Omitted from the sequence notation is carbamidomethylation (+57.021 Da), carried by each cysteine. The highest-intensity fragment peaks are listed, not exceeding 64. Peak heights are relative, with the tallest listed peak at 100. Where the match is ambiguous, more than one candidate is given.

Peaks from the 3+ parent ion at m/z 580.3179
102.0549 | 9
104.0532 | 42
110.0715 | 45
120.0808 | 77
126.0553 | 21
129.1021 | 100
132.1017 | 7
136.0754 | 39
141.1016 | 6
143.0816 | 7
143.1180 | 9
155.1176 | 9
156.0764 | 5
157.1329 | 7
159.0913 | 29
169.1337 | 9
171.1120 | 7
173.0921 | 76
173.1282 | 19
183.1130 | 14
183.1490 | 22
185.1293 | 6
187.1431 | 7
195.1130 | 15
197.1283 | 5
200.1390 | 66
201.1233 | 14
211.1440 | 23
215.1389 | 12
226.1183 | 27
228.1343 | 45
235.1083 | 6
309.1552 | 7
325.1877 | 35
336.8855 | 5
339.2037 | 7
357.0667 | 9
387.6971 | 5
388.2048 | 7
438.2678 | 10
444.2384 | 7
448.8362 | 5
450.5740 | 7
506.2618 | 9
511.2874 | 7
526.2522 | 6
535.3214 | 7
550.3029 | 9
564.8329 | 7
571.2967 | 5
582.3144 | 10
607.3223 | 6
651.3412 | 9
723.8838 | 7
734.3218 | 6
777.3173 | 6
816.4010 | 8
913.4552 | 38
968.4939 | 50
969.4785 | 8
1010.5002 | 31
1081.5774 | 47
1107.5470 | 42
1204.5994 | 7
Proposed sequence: NLPLPPPPPPRGGDLMA (prob. 99%)
Chemical formula: C79H127N21O21S
Calculated monoisotopic mass: 1737.9236 Da
Precursor error: +4.7 ppm
Matched intensity: 28%
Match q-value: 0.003
Organism: Mus musculus
Measured neutral mass: 1737.932 Da
Order not shown by the fragments: N1-L2, P10-A17
Fragment ions: a2 at 200.1390, b2 at 228.1343, M immonium at 104.0532, y11 at 1107.5470, y9 at 913.4552, b3 at 325.1877, y10 at 1010.5002, b4 at 438.2678, y13 2+ at 651.3412, y8 at 816.4010, y12 at 1204.5994, b5 at 535.3214

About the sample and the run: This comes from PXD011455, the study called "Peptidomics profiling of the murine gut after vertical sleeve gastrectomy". The sample was sourced from Mus musculus. Sample details: extract: 80% acetonitrile supernatant, HLB solid phase extraction, reduced and alkylated peptides. The workflow contained no protease digestion step. The mass spectrometer used for acquisition was Q Exactive.